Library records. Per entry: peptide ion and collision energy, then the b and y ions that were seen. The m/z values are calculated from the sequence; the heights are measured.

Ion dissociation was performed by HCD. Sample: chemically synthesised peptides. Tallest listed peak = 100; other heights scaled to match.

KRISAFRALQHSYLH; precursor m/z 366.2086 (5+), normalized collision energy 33
    m/z 143.105; height 1; assignment b2++
    m/z 156.077; height 100; assignment y1
    m/z 235.147; height 1; assignment b6+++
    m/z 260.132; height 1; assignment y4++
    m/z 269.161; height 12; assignment y2
    m/z 285.203; height 1; assignment b2
    m/z 328.661; height 2; assignment y5++
    m/z 348.554; height 1; assignment b9+++
    m/z 424.560; height 1; assignment y10+++
    m/z 430.267; height 1; assignment b7++
    m/z 432.224; height 4; assignment y3
    m/z 448.239; height 1; assignment y11+++
    m/z 465.785; height 1; assignment b8++
    m/z 477.249; height 1; assignment y12+++
    m/z 519.256; height 5; assignment y4
    m/z 522.327; height 11; assignment b9++
    m/z 586.357; height 2; assignment b10++
    m/z 656.315; height 1; assignment y5
    m/z 703.425; height 1; assignment b6

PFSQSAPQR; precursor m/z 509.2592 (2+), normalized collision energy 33
    m/z 175.119; height 16; assignment y1
    m/z 245.128; height 22; assignment b2
    m/z 332.160; height 10; assignment b3
    m/z 400.230; height 17; assignment y3
    m/z 460.219; height 4; assignment b4
    m/z 471.267; height 14; assignment y4
    m/z 558.299; height 24; assignment y5
    m/z 686.358; height 20; assignment y6
    m/z 773.390; height 100; assignment y7
    m/z 920.458; height 31; assignment y8

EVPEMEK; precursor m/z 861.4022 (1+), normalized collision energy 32
    m/z 147.113; height 7; assignment y1
    m/z 229.118; height 4; assignment b2
    m/z 276.155; height 11; assignment y2
    m/z 407.196; height 32; assignment y3
    m/z 455.214; height 3; assignment b4
    m/z 536.238; height 4; assignment y4
    m/z 633.291; height 100; assignment y5

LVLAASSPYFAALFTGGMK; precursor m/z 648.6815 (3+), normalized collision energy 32
    m/z 147.113; height 22; assignment y1
    m/z 213.160; height 100; assignment b2
    m/z 278.153; height 6; assignment y2
    m/z 326.244; height 18; assignment b3
    m/z 335.175; height 9; assignment y3
    m/z 377.202; height 6; assignment y7++
    m/z 392.196; height 31; assignment y4
    m/z 397.281; height 10; assignment b4
    m/z 468.318; height 5; assignment b5
    m/z 493.244; height 44; assignment y5
    m/z 640.312; height 96; assignment y6
    m/z 651.831; height 3; assignment y12++
    m/z 753.396; height 57; assignment y7
    m/z 824.433; height 73; assignment y8
    m/z 895.471; height 66; assignment y9
    m/z 902.498; height 10; assignment b9
    m/z 1042.539; height 48; assignment y10
    m/z 1205.602; height 15; assignment y11
    m/z 1302.655; height 4; assignment y12

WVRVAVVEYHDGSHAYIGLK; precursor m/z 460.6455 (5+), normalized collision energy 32
    m/z 147.113; height 100; assignment y1
    m/z 260.197; height 28; assignment y2
    m/z 297.186; height 2; assignment y5++
    m/z 306.684; height 2; assignment b5++
    m/z 317.218; height 87; assignment y3
    m/z 399.872; height 26; assignment y11+++
    m/z 401.235; height 15; assignment y7++
    m/z 430.302; height 73; assignment y4
    m/z 442.256; height 10; assignment b3
    m/z 454.226; height 34; assignment y12+++
    m/z 473.261; height 21; assignment y9++
    m/z 497.241; height 4; assignment y13+++
    m/z 530.263; height 11; assignment y14+++
    m/z 530.775; height 35; assignment y10++
    m/z 541.325; height 3; assignment b4
    m/z 545.939; height 3; assignment b14+++
    m/z 593.366; height 63; assignment y5
    m/z 599.304; height 72; assignment y11++
    m/z 612.362; height 21; assignment b5
    m/z 664.403; height 54; assignment y6
    m/z 680.836; height 31; assignment y12++
    m/z 706.359; height 7; assignment b12++
    m/z 745.357; height 20; assignment y13++
    m/z 749.875; height 8; assignment b13++
    m/z 794.891; height 9; assignment y14++
    m/z 939.541; height 4; assignment b8
    m/z 945.515; height 14; assignment y9
    m/z 1060.542; height 15; assignment y10

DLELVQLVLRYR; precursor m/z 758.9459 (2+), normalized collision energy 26
    m/z 175.119; height 10; assignment y1
    m/z 229.118; height 3; assignment b2
    m/z 338.182; height 3; assignment y2
    m/z 358.161; height 13; assignment b3
    m/z 471.245; height 13; assignment b4
    m/z 570.313; height 7; assignment b5
    m/z 580.369; height 25; assignment y9++
    m/z 644.890; height 3; assignment y10++
    m/z 701.432; height 100; assignment y11++
    m/z 811.456; height 5; assignment b7
    m/z 819.520; height 2; assignment y6
    m/z 947.578; height 6; assignment y7
    m/z 1179.710; height 3; assignment b10
    m/z 1342.773; height 8; assignment b11